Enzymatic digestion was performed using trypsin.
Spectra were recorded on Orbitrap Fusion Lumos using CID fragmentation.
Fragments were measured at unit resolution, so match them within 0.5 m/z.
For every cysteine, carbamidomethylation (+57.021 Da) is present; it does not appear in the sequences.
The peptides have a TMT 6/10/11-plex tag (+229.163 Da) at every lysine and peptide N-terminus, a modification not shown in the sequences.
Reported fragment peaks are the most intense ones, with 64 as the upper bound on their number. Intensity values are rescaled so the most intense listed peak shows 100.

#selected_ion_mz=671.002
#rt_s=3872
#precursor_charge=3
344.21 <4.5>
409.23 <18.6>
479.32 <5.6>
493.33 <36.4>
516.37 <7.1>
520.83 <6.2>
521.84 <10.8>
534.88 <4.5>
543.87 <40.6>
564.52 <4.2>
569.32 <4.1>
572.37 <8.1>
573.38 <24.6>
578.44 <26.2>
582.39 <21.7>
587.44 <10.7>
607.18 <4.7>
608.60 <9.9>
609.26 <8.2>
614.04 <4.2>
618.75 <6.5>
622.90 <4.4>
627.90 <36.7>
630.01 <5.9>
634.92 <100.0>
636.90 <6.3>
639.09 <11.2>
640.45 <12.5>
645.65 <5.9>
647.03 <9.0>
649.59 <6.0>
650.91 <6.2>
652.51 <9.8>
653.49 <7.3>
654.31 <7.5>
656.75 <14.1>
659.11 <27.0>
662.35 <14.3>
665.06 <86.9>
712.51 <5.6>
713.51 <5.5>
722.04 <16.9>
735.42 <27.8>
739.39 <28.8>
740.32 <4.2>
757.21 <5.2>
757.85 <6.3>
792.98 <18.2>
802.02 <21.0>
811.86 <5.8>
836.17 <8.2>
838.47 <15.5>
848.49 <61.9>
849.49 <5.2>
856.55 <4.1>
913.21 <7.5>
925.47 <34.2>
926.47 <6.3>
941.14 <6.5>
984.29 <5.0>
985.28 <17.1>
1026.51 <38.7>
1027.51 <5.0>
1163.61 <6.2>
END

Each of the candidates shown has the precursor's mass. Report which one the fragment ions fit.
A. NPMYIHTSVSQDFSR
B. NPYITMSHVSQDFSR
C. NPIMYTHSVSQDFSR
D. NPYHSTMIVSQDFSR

A, namely NPMYIHTSVSQDFSR.

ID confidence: 0.99
Ion assignments:
m/z 344.21: b_1
m/z 409.23: y_3
m/z 493.33: b_6++
m/z 543.87: b_7++
m/z 572.37: b_3
m/z 573.38: y_10-H2O++
m/z 578.44: b_8-H2O++
m/z 582.39: y_10++
m/z 587.44: b_8++
m/z 627.90: b_9-H2O++
m/z 636.90: b_9++
m/z 639.09: y_11++
m/z 665.06: precursor-H2O+++
m/z 735.42: b_4
m/z 739.39: y_6
m/z 740.32: y_6 13C
m/z 792.98: b_12-H2O++
m/z 802.02: b_12++
m/z 838.47: y_7
m/z 848.49: b_5
m/z 849.49: b_5 13C
m/z 925.47: y_8
m/z 926.47: y_8 13C
m/z 1026.51: y_9
m/z 1027.51: y_9 13C
m/z 1163.61: y_10